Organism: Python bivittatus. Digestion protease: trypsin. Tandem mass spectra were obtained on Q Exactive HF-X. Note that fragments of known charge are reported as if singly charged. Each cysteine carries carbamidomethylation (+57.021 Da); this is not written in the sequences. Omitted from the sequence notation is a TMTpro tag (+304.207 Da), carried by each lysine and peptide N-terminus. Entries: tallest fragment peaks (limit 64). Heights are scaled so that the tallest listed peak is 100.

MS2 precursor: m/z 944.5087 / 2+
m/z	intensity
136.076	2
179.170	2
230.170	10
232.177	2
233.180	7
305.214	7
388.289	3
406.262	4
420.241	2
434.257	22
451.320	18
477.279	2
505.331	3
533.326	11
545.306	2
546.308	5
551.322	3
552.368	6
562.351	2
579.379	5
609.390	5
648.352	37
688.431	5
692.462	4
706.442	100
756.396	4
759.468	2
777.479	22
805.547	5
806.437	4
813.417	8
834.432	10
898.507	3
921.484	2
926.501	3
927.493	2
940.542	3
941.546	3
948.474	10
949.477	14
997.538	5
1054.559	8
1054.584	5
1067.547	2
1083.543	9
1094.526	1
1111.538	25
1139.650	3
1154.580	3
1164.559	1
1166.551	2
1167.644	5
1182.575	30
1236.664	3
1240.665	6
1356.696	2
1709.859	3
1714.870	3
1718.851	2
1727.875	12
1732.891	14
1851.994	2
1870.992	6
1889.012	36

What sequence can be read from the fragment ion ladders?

Neutral mass 1887.003 Da (precursor m/z 944.5087, 2+).

y ladder as read from the C-terminus, with water plus a proton (19.018) as the base:
y1 451.320: +432.302 = K(+304.21)
y2 552.368: +101.048 = T
y3 609.390: +57.022 = G
y4 706.442: +97.052 = P
y5 777.479: +71.037 = A
y6 940.542: +163.063 = Y
y7 1054.584: +114.042 = N
y8 1240.665: +186.081 = W
Spacing between the final y ion and MH+: 647.35 = a gap that this step does not resolve

b ladder as read from the N-terminus, with a proton (1.007) as the base:
b1 434.257: +433.250 = E with the terminal +304.21
b2 533.326: +99.069 = V
b3 648.352: +115.026 = D
b4 834.432: +186.080 = W
b5 948.474: +114.042 = N
b6 1111.538: +163.064 = Y
b7 1182.575: +71.037 = A

The peptide matched here is EVDWNYAPGTK; its mass is calculated as 1887.002 Da.

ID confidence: 99%
Fragment annotation: imm(Y) at 136.076, tag ion at 305.214, a(1) at 406.262, b(1) at 434.257, y(1) at 451.320, a(2) at 505.331, b(2) at 533.326, y(2) at 552.368, y(3) at 609.390, b(3) at 648.352, y(4)-H2O at 688.431, y(4) at 706.442, y(5)-H2O at 759.468, y(5) at 777.479, a(4) at 806.437, b(4) at 834.432, y(6) at 940.542, y(6) 13C at 941.546, b(5) at 948.474, y(7) at 1054.584, a(6) at 1083.543, b(6) at 1111.538, a(7) at 1154.580, b(7)-H2O at 1164.559, b(7) at 1182.575, y(8) at 1240.665